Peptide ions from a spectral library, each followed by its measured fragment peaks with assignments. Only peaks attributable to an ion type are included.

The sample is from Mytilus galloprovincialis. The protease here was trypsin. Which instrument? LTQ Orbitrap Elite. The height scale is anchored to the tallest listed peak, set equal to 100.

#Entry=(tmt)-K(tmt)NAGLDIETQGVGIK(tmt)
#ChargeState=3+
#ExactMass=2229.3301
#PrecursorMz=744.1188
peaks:
mass:101.071; int:3; ann:immonium Q,
mass:230.170; int:44; ann:whole tag,
mass:376.276; int:31; ann:y1+,
mass:415.268; int:6; ann:b4++,
mass:489.359; int:6; ann:y2+,
mass:546.382; int:42; ann:y3+,
mass:645.450; int:10; ann:y4+,
mass:701.469; int:4; ann:b2+,
mass:702.472; int:37; ann:y5+,
mass:812.510; int:3; ann:b4-NH3+,
mass:813.501; int:8; ann:y6-NH3+,
mass:830.529; int:10; ann:y6+,
mass:931.573; int:9; ann:y7+,
mass:1042.607; int:4; ann:y8-H2O+,
mass:1057.639; int:100; ann:b6+,
mass:1060.616; int:3; ann:y8+,
mass:1170.724; int:11; ann:b7+,
mass:1299.754; int:20; ann:b8+,
mass:1643.911; int:4; ann:y14+
$$$$
Conf.: near certain, 99%

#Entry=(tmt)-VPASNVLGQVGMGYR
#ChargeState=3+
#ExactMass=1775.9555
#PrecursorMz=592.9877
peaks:
mass:101.069; int:10; ann:immonium Q,
mass:136.074; int:13; ann:immonium Y,
mass:158.091; int:8; ann:y1-NH3+,
mass:175.117; int:16; ann:y1+,
mass:230.169; int:98; ann:whole tag,
mass:301.241; int:15; ann:a1+,
mass:321.153; int:9; ann:y2-NH3+,
mass:329.236; int:52; ann:b1+,
mass:370.170; int:8; ann:int. PASN,
mass:497.323; int:15; ann:b3+,
mass:556.363; int:8; ann:a4+,
mass:566.344; int:17; ann:b4-H2O+,
mass:583.262; int:38; ann:y5+,
mass:584.354; int:16; ann:b4+,
mass:670.400; int:21; ann:a5+,
mass:682.327; int:22; ann:y6+,
mass:698.398; int:100; ann:b5+,
mass:769.469; int:12; ann:a6+,
mass:793.350; int:10; ann:y7-NH3+,
mass:797.462; int:17; ann:b6+,
mass:867.405; int:52; ann:y8+,
mass:980.478; int:19; ann:y9+
$$$$
Conf.: near certain, 99%

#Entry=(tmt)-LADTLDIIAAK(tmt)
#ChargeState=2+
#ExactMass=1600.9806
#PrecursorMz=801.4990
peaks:
mass:230.170; int:100; ann:whole tag,
mass:288.118; int:5; ann:int. ADT,
mass:315.259; int:18; ann:a1+,
mass:330.166; int:6; ann:int. DTL,
mass:342.202; int:3; ann:int. LDI,
mass:343.255; int:22; ann:b1+,
mass:376.276; int:25; ann:y1+,
mass:386.296; int:4; ann:a2+,
mass:414.292; int:12; ann:b2+,
mass:447.314; int:17; ann:y2+,
mass:518.350; int:18; ann:y3+,
mass:529.319; int:49; ann:b3+,
mass:602.370; int:5; ann:a4+,
mass:630.366; int:14; ann:b4+,
mass:631.433; int:17; ann:y4+,
mass:715.451; int:4; ann:a5+,
mass:743.450; int:6; ann:b5+,
mass:744.516; int:8; ann:y5+,
mass:840.468; int:3; ann:b6-H2O+,
mass:858.477; int:89; ann:b6+,
mass:859.547; int:3; ann:y6+,
mass:943.561; int:3; ann:a7+,
mass:971.564; int:24; ann:b7+,
mass:972.638; int:2; ann:y7+,
mass:1073.677; int:3; ann:y8+,
mass:1084.637; int:10; ann:b8+,
mass:1188.709; int:4; ann:y9+
$$$$
Conf.: near certain, 99%